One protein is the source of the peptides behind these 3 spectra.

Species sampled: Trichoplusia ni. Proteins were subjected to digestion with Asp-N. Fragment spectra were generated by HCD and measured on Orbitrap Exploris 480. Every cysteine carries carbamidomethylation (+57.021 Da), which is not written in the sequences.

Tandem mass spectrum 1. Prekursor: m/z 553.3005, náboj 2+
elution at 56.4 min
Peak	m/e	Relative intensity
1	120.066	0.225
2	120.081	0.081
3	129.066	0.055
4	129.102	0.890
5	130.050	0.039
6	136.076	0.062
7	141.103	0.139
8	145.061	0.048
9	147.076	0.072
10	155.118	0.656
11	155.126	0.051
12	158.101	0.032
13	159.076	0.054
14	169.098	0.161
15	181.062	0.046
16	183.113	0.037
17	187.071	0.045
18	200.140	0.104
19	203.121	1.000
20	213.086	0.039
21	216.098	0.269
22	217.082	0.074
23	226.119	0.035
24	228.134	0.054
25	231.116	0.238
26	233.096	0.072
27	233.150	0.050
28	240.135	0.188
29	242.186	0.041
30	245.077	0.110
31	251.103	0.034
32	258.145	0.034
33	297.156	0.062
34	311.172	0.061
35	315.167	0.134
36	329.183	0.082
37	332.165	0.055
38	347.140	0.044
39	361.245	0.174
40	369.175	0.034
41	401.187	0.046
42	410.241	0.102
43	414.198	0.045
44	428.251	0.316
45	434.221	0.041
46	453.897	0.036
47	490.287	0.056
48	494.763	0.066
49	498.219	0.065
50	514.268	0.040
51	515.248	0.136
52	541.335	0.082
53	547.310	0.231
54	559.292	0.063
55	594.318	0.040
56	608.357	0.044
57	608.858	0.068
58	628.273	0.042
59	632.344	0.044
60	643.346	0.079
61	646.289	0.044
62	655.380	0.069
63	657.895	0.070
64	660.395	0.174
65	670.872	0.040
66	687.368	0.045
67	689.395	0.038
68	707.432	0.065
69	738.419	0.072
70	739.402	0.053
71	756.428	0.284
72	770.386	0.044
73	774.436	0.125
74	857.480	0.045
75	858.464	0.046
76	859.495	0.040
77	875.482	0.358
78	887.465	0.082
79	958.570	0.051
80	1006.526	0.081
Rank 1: VMTNLGEKLT 99%
Peaks accounted for: 120.066 y1 | 233.150 y2 | 361.245 y3 | 490.287 y4 | 547.310 y5 | 660.395 y6 | 774.436 y7 | 875.482 y8 | 1006.526 y9 | 231.116 b2 | 332.165 b3 | 559.292 b5 | 756.428 y7-H2O | 857.480 y8-H2O | 858.464 y8-NH3 | 494.763 y9-H2O^2+ | 203.121 a2 | 297.156 GEK-H2O internal | 311.172 TNL-H2O internal | 315.167 GEK internal | 329.183 TNL internal | 347.140 MTN internal | 414.198 NLGE internal | 428.251 LGEK internal

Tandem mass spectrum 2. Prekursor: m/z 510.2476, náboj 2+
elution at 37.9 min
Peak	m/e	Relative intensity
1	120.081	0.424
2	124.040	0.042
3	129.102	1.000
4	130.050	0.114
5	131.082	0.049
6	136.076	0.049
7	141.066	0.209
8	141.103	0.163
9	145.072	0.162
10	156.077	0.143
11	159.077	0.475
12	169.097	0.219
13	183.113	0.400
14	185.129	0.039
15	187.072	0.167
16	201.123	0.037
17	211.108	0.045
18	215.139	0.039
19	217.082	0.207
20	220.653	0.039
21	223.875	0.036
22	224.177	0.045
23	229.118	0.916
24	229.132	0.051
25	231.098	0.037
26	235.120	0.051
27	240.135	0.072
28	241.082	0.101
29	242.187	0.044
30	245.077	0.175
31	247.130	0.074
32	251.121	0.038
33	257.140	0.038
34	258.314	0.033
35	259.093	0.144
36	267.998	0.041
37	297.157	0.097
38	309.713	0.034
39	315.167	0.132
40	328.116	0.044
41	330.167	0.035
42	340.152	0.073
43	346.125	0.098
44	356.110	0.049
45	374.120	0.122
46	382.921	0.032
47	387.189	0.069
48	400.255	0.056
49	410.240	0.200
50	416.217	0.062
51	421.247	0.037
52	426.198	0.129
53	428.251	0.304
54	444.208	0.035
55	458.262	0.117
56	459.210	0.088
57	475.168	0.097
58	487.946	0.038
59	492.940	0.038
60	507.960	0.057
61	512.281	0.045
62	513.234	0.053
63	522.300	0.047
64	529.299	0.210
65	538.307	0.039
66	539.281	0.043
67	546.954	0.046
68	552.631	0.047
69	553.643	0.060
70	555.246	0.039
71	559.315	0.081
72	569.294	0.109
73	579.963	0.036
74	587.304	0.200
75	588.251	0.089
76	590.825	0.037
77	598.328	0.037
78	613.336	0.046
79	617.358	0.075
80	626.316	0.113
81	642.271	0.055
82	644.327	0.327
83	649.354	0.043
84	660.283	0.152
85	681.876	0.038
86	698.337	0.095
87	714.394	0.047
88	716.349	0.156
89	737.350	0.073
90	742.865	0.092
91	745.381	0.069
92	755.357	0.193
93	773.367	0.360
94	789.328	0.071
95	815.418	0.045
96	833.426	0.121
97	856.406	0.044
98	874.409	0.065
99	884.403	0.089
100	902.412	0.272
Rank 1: GEKLTDEEV 99%
Peaks accounted for: 247.130 y2 | 833.426 y7 | 187.072 b2 | 315.167 b3 | 428.251 b4 | 529.299 b5 | 644.327 b6 | 773.367 b7 | 387.189 b7^2+ | 902.412 b8 | 229.118 y2-H2O | 815.418 y7-H2O | 297.157 b3-H2O | 410.240 b4-H2O | 626.316 b6-H2O | 755.357 b7-H2O | 884.403 b8-H2O | 159.077 a2 | 400.255 a4 | 328.116 TDE-H2O internal | 330.167 LTD internal | 346.125 TDE internal | 356.110 DEE-H2O internal | 374.120 DEE internal | 458.262 KLTD internal | 459.210 LTDE internal | 475.168 TDEE internal

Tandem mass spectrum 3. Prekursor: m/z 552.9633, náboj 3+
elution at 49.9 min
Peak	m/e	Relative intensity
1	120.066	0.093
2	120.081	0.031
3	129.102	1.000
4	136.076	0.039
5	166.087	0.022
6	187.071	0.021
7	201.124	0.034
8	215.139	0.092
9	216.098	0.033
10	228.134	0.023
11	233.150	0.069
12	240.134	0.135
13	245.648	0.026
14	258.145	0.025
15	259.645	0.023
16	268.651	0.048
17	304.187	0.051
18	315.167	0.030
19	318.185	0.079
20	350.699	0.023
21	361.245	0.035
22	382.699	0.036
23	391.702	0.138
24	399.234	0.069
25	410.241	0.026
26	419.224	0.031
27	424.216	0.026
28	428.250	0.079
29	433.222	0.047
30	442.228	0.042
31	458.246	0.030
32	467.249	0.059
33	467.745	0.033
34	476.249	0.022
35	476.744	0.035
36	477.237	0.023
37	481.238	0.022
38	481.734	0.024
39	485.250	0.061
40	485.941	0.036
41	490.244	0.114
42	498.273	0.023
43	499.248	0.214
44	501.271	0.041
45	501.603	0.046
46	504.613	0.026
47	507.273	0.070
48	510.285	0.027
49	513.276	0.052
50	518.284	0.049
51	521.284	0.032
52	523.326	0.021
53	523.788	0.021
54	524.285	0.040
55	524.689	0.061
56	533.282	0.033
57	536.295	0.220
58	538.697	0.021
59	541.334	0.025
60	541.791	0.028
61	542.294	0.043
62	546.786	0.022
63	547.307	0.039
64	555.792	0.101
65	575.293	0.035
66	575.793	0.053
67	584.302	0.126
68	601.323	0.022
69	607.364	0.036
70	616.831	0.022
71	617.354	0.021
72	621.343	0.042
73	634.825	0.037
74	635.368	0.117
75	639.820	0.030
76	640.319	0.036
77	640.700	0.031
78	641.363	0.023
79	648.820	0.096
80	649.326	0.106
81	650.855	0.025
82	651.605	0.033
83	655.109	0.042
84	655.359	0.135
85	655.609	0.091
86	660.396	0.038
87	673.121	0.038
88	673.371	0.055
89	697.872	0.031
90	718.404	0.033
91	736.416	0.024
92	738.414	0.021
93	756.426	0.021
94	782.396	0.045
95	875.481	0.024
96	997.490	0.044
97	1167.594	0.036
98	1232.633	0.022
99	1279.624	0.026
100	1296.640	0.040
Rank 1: ELRHVM(+15.99)TNLGEKLT 99%
Peaks accounted for: 120.066 y1 | 233.150 y2 | 361.245 y3 | 245.648 y4^2+ | 547.307 y5 | 660.396 y6 | 875.481 y8 | 399.234 b3 | 536.295 b4 | 268.651 b4^2+ | 635.368 b5 | 318.185 b5^2+ | 782.396 b6 | 391.702 b6^2+ | 442.228 b7^2+ | 997.490 b8 | 499.248 b8^2+ | 555.792 b9^2+ | 1167.594 b10 | 584.302 b10^2+ | 1296.640 b11 | 648.820 b11^2+ | 756.426 y7-H2O | 518.284 b4-H2O | 259.645 b4-H2O^2+ | 617.354 b5-H2O | 718.404 b6-CH4SO | 382.699 b6-H2O^2+ | 433.222 b7-H2O^2+ | 490.244 b8-H2O^2+ | 546.786 b9-H2O^2+ | 575.293 b10-H2O^2+ | 575.793 b10-NH3^2+ | 1232.633 b11-CH4SO | 1279.624 b11-NH3 | 639.820 b11-H2O^2+ | 215.139 a2 | 607.364 a5 | 187.071 GE internal | 216.098 TN internal | 228.134 NL internal | 240.134 EK-H2O internal | 258.145 EK internal | 315.167 GEK internal | 428.250 LGEK internal | 640.319 b11-H2O^2+ iso1 | 649.326 b11^2+ iso1

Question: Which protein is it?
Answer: Calmodulin isoform X1 (LOC113505800, A0A7E5WVW2).

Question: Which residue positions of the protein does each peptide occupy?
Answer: ELRHVMTNLGEKLT (109-122), VMTNLGEKLT (113-122), GEKLTDEEV (118-126).

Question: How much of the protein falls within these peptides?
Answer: covered=18; length=153 residues; coverage=12%